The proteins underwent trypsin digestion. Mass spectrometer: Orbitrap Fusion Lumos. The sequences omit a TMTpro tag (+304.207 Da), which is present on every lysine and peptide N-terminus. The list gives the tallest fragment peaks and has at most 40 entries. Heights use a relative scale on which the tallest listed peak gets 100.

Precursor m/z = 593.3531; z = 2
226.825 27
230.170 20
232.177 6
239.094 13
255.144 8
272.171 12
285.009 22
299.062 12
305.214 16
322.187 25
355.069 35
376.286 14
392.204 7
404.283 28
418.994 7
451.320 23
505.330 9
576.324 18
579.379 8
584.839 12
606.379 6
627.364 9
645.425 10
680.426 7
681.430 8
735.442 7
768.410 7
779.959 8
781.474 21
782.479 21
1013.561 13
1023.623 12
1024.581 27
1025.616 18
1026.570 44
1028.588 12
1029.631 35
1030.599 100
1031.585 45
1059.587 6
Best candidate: INLHTQR
Posterior probability: 0.90
Other candidates: none close
Modified residues: only the fixed ones
Molecular formula: C45[13C]7H89N15[15N]2O14
Theoretical neutral mass: 1184.6950 Da
Precursor error: -2.9 ppm
Share of listed intensity explained: 9%
Measured neutral mass: 1184.692 Da
Order taken from the database: N2-L3, T5-R7
Matched peaks:
  305.214 cleaved tag
  584.839 parent-NH3 2+
  645.425 b3
  768.410 y6
  782.479 b4